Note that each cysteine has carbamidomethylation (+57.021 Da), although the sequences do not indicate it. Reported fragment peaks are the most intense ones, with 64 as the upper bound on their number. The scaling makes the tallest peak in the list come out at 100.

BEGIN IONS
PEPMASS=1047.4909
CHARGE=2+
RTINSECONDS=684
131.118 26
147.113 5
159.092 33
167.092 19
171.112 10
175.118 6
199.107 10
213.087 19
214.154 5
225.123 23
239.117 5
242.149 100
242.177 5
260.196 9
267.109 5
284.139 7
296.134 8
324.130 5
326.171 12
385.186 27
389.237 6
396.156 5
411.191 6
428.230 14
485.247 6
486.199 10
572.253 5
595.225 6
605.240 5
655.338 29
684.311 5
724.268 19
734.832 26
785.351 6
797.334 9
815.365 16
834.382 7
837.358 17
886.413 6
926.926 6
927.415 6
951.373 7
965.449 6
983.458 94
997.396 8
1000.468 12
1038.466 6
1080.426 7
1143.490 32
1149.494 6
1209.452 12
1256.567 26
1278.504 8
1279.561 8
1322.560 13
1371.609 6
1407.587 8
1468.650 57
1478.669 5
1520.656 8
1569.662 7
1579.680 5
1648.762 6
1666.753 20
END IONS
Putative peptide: LQWPTPDLCPACHEEIK
Reliability: confident, 99%
Modified residues: only the fixed ones
Formula: C92H140N24O28S2
Mass error: -1.8 ppm
Explained intensity: 72%
Measured neutral mass: 2092.967 Da
Order taken from the database: L1-Q2, H13-E14
Fragment ions:
  147.113 y1
  260.196 y2
  389.237 y3
  655.338 y5
  815.365 y6
  886.413 y7
  983.458 y8
  1143.490 y9
  572.253 y9^2
  1256.567 y10
  1371.609 y11
  1468.650 y12
  734.832 y12^2
  785.351 y13^2
  1666.753 y14
  926.926 y15^2
  242.149 b2
  428.230 b3
  965.449 y8-H2O
  1648.762 y14-H2O
  225.123 b2-NH3
  214.154 a2
  171.112 int PT-CO
  199.107 int PT
  213.087 int PD
  267.109 int HE
  284.139 int WP
  326.171 int PDL
  385.186 int WPT
  486.199 int PDLC
  595.225 int PACHE
  724.268 int PACHEE
  159.092 Imm-W

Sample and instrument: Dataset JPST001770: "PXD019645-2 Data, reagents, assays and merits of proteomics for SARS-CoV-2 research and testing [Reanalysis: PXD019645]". The protein sample was treated with trypsin for digestion. Measurements were performed with Orbitrap Fusion Lumos as the instrument.